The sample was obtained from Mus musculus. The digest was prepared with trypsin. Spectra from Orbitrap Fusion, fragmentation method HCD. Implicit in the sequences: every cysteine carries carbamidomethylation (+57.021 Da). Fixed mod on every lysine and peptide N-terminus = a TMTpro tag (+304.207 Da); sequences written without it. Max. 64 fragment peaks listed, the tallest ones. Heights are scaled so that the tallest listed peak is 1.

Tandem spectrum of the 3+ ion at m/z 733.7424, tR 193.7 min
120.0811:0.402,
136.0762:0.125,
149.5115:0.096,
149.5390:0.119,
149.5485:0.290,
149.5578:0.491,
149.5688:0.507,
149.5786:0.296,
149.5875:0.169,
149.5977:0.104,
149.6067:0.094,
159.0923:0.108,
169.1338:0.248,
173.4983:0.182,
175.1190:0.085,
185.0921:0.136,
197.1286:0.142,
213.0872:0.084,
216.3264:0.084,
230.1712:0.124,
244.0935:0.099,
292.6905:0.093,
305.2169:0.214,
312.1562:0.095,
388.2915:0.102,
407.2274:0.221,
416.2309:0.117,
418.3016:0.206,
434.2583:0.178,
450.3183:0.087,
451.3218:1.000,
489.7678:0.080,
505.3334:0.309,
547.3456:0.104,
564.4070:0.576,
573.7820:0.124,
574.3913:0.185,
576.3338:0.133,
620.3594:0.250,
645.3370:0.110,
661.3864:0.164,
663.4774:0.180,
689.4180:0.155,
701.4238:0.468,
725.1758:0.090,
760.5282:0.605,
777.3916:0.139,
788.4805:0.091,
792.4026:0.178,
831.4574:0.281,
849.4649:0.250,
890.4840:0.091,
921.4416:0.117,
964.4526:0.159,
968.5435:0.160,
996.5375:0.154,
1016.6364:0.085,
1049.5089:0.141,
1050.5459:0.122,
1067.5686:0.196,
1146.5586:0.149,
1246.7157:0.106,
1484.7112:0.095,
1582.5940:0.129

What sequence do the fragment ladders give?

Neutral mass 2198.205 Da (precursor m/z 733.7424, 3+).

y ladder, starting at 19.018 for water plus a proton, read from the C-terminus:
y1 451.3218: +432.3040 = K(+304.21)
y2 564.4070: +113.0852 = L/I
y3 663.4774: +99.0704 = V
y4 760.5282: +97.0508 = P
Final y -> MH+: 1438.68 = an unread stretch

b ladder, starting at 1.007 for a proton, read from the N-terminus:
b1 434.2583: +433.2510 = E with the terminal +304.21
b2 547.3456: +113.0873 = L/I
b3 661.3864: +114.0408 = N
b5 849.4649: +188.0785 = maybe G + M, or S + T; order not shown
b6 996.5375: +147.0726 = F
b7 1067.5686: +71.0311 = A

Given the precursor mass, the b ion at 1067.5686 and the y ion at 760.5282 break bonds that are 372.12 apart: an unread stretch

So far the sequence reads ELN[gap 188.0785]FA[gap 372.12]PVLK, with masses in place of the unread parts. L is written for L/I.

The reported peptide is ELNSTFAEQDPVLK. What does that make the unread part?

188.0785: ST, 188.080 by calculation
372.12: EQD, 372.128 by calculation
Peptide mass: 2198.208 Da (calculated).

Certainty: 0.99
Matched peaks: immonium F at 120.0811, whole tag at 305.2169, internal DPV at 312.1562, b1 at 434.2583, y1 at 451.3218, b2 at 547.3456, y2 at 564.4070, b3 at 661.3864, y3 at 663.4774, y4 at 760.5282, b5-H2O at 831.4574, b5 at 849.4649, a6 at 968.5435, b6 at 996.5375, b7-NH3 at 1050.5459, b7 at 1067.5686